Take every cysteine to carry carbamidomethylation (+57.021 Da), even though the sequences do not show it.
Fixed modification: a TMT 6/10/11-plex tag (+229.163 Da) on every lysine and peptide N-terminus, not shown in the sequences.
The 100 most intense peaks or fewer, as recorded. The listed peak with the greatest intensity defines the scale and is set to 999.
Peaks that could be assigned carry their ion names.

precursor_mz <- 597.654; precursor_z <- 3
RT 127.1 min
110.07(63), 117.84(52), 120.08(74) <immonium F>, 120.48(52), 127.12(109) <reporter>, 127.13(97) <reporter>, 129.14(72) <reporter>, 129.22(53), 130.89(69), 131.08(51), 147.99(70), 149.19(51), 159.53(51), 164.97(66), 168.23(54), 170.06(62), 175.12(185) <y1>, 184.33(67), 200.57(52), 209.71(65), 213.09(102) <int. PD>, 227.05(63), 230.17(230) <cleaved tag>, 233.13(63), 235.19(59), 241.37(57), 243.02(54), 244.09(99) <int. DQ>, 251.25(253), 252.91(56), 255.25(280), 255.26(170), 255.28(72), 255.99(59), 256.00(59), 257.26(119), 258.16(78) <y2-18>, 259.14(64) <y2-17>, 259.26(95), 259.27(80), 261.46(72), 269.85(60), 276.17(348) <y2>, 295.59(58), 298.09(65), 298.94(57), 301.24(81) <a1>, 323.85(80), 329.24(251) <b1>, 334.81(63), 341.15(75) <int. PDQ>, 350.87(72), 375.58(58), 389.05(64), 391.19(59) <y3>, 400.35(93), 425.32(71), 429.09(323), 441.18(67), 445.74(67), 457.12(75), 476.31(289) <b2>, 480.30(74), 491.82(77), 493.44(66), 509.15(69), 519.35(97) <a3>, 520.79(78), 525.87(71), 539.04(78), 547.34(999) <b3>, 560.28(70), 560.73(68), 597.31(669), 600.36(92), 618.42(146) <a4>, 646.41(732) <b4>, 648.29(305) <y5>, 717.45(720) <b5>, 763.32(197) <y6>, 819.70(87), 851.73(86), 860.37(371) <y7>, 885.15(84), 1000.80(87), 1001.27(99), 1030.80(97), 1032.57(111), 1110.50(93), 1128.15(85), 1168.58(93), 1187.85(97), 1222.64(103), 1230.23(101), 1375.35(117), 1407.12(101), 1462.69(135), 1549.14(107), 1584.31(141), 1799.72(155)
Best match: VFAVAITPDQEDTR (99%)
Modified residues: only the fixed ones | Share of listed intensity explained: 45% | Bond coverage: 11 of 13 | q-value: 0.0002 | Protein match: Collagen, type VI, alpha 1 (A0A3Q2E7W9) | Position in protein: 164-177 | Measured neutral mass: 1789.940 Da

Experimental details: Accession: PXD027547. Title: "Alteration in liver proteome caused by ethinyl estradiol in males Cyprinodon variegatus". The sample under study is from Cyprinodon variegatus. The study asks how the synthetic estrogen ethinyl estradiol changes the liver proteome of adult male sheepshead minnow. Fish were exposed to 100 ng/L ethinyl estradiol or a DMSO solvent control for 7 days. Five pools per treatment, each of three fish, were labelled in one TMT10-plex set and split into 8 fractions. Recorded for this sample: run type: fraction series; material: liver; sex: male; TMT mix: 5 ethinyl estradiol 100 ng/L pools and 5 solvent control (DMSO) pools; time: 7 days exposure. Protein digestion was performed with trypsin. The mass spectrometer was LTQ Orbitrap Elite.